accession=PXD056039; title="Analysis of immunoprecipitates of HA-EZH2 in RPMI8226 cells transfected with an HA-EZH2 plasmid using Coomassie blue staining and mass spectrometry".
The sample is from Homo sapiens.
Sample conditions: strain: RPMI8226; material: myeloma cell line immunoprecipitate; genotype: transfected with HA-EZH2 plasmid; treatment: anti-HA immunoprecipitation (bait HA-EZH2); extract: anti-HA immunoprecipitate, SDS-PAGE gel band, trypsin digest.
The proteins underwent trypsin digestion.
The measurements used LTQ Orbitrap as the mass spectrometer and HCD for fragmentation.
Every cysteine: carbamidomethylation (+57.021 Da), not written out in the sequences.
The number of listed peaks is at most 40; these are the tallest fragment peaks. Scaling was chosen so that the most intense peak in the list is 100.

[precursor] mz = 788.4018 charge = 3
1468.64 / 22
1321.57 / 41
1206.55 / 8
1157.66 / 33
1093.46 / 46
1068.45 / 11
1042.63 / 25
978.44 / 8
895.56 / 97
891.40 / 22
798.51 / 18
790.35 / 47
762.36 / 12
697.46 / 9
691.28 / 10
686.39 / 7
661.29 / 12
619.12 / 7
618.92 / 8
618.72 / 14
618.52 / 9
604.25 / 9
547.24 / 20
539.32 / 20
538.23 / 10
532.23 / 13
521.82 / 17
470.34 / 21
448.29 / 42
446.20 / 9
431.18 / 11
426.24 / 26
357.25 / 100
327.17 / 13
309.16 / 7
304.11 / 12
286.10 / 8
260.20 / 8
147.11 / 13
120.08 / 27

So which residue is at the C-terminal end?
K (lysine).

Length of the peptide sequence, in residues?
Peptide length = 21 residues.

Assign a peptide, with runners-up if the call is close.
GTRECSVTSDLDFPTQVIPLK, probability 99%

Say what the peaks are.
Imm-F 120.08; y1 147.11; y2 260.20; internal-TSD-18 286.10; internal-TSD 304.11; internal-PTQ-18 309.16; internal-PTQ 327.17; y3 357.25; internal-PTQV 426.24; internal-SDLD 431.18; b8(2+) 446.20; y8(2+) 448.29; y4 470.34; y9(2+) 521.82; b10-18(2+) 538.23; internal-PTQVI 539.32; b10(2+) 547.24; b5 604.25; b12(2+) 661.29; b6 691.28; y6 697.46; a7 762.36; b7 790.35; y7 798.51; b8 891.40; y8 895.56; b9 978.44; y9 1042.63; b10 1093.46; y10 1157.66; b11 1206.55; b12 1321.57; b13 1468.64

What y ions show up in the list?
y1, y2, y3, y4, y6, y7, y8, y9 and y10.

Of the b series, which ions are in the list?
b5, b6, b7, b8, b9, b10, b11, b12 and b13.